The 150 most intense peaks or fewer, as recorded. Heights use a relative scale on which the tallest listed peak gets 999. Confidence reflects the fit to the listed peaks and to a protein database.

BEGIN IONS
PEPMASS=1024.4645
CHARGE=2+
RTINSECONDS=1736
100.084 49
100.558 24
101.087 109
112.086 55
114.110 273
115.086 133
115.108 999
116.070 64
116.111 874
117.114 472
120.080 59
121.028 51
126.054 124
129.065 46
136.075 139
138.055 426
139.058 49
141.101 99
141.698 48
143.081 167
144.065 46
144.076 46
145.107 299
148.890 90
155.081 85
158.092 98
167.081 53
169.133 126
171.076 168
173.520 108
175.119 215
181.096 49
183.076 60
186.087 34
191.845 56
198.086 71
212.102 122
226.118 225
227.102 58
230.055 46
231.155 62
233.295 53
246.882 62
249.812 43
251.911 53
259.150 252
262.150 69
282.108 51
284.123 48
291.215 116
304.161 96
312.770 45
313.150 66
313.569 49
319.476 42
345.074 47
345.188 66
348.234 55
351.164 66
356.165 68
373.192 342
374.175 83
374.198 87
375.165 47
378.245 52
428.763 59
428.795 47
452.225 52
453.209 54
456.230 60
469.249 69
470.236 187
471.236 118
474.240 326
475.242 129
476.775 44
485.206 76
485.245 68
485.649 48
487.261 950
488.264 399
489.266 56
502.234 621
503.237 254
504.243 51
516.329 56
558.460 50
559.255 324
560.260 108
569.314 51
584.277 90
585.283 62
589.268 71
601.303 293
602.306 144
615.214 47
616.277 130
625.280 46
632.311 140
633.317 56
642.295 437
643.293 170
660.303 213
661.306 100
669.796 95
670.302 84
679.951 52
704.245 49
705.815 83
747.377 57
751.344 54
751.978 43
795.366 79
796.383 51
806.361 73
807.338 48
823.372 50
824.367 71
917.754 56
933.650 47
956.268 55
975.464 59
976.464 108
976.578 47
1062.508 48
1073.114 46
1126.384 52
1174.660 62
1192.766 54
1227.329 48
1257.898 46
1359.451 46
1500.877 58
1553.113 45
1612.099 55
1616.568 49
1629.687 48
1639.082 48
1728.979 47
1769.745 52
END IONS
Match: [iTRAQ4plex]-NNEGTYYSPNYNPQSR
Est. probability: 99%
PTMs: an iTRAQ 4-plex tag on the N-terminus
Monoisotopic mass: 2046.9153 Da
Error: -0.4 ppm
Protein: Ceruloplasmin (CP, P00450)
Species: Homo sapiens
Fragment ions: reporter ion 115.108, y4 487.261, reporter ion 116.111, b3 502.234, reporter ion 117.114, b5-H2O 642.295, y4 iso1 488.264, b2 373.192, a3 474.240, b4 559.255, y5 601.303, reporter ion 114.110, b3 iso1 503.237, b1 259.150, internal PQ 226.118, y1 175.119, b5 660.303, y4-NH3 470.236, b5-H2O iso1 643.293, y5 iso1 602.306, a5 632.311, imm(Y) 136.075, a3 iso1 475.242, internal PN 212.102, y4-NH3 iso1 471.236, b4 iso1 560.260, b5 iso1 661.306, y1-NH3 158.092, y5-NH3 584.277, b2 iso1 374.198, b3-NH3 485.206, y4-H2O 469.249, y2 262.150, b2-NH3 356.165, internal PQS 313.150, a1 231.155, y5-NH3 iso1 585.283, y8 975.464, a5 iso1 633.317, y4 iso2 489.266, imm(R-NH3) 112.086, b14-NH3 1769.745, b3 iso2 504.243, b6 823.372, y9 1062.508, internal PNY 375.165

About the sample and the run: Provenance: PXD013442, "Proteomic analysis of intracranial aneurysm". The analysed material came from Homo sapiens. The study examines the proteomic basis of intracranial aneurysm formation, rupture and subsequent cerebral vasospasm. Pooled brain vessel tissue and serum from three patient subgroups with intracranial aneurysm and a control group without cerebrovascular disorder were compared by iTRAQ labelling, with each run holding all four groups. Recorded for this sample: material: brain vessel tissue; groups in itraq mix: control and three intracranial aneurysm subgroups (pooled). Protease used: trypsin. Instrument = LTQ Orbitrap; fragmentation = HCD.